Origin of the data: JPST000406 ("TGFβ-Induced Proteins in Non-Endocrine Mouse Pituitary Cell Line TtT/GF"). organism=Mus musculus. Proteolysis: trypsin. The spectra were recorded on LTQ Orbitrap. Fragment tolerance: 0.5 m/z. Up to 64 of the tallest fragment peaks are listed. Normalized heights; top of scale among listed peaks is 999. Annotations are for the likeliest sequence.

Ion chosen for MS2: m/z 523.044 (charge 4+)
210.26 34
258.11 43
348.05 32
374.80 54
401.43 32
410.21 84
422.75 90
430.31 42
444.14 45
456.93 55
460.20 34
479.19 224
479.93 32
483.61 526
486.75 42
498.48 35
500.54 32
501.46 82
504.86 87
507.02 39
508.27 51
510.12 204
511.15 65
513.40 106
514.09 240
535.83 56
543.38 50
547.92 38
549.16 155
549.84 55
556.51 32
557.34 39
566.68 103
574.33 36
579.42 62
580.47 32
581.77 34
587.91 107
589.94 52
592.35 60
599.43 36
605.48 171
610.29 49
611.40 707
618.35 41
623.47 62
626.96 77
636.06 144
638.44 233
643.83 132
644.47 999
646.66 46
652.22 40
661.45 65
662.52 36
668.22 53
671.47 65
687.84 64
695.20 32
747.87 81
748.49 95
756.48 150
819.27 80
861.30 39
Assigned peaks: 579.42 -> y5, 605.48 -> y10++, 638.44 -> b6, 514.09 -> b9++, 580.47 -> y5 isotope
Sequence: DLPGVRELFEKEPLPPPR
ID confidence: 90%
Alternatives: -
Chemical formula: C96H153N25O27 | Theoretical neutral mass: 2088.1368 Da | Intensity explained: 11% | Bonds covered: 4 of 17